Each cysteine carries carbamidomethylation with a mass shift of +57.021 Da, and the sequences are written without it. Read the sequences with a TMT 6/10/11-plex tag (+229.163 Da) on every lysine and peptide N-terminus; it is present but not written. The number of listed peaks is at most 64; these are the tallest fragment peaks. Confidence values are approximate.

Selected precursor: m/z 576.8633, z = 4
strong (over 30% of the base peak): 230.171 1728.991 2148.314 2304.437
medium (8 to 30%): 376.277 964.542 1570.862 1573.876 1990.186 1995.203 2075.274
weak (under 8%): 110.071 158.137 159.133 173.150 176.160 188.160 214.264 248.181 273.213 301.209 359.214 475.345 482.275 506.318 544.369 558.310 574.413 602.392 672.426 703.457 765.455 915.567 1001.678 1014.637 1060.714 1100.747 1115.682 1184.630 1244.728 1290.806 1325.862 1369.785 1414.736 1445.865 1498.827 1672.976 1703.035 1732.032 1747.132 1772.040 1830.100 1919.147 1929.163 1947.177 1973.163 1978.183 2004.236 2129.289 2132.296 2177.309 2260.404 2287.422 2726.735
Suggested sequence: AQEKVTEKEVVK
Reliability: 90%
Alternative assignments: n/a
Mods: only the fixed ones | Mass error: +0.2 ppm | Explained intensity: 35% | Cleavages seen: 10 of 11 | Source protein: Periplakin (PPL, O60437) | Residues: 1048-1059 | Organism: Homo sapiens
Fragment ions:
376.277 y1
475.345 y2
574.413 y3
703.457 y4
1060.714 y5
1290.806 y7
1747.132 y9
2004.236 y11
301.209 b1
558.310 b3
915.567 b4
1014.637 b5
1115.682 b6
1244.728 b7
1830.100 b10
1929.163 b11
273.213 a1
2304.437 prec
230.171 whole tag

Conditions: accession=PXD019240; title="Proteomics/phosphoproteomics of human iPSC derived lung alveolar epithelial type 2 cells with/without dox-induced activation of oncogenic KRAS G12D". The origin of the sample is Homo sapiens. For digestion, trypsin was used. Spectra were acquired on Q Exactive HF-X. The peak lists were processed by MaxQuant, which moves fragments of known charge to their 1+ m/z.